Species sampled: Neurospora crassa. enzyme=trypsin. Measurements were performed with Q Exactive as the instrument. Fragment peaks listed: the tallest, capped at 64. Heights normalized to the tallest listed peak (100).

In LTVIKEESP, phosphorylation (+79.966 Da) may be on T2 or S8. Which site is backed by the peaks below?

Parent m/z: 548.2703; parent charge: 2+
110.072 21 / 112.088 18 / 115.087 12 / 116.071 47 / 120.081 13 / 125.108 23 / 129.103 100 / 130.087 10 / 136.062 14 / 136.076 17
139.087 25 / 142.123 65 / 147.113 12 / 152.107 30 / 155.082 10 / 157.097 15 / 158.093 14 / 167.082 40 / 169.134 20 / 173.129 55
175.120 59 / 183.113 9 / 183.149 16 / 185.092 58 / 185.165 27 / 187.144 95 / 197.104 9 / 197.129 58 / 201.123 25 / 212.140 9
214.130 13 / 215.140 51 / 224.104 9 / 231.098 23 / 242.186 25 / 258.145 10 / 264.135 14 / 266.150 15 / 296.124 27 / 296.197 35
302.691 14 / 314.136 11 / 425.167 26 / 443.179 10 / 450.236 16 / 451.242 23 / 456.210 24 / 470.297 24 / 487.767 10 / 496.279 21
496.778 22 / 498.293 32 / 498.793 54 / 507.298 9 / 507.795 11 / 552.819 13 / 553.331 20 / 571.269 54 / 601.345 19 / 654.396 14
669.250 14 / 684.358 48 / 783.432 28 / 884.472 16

The site that agrees with b2 at 215.140 and y5 at 669.250 is S8 and not T2. The modification lies on S8, hence LTVIKEES[Phospho]P.

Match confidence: 99%
Interpreted peaks: 116.071 [y1]; 185.092 [y2-H3PO4]; 187.144 [a2]; 197.129 [b2-H2O]; 215.140 [b2]; 296.197 [b3-H2O]; 314.136 [y3-H3PO4]; 443.179 [y4-H3PO4]; 470.297 [int(VIKE)]; 571.269 [y5-H3PO4]; 669.250 [y5]; 684.358 [y6-H3PO4]; 783.432 [y7-H3PO4]; 884.472 [y8-H3PO4]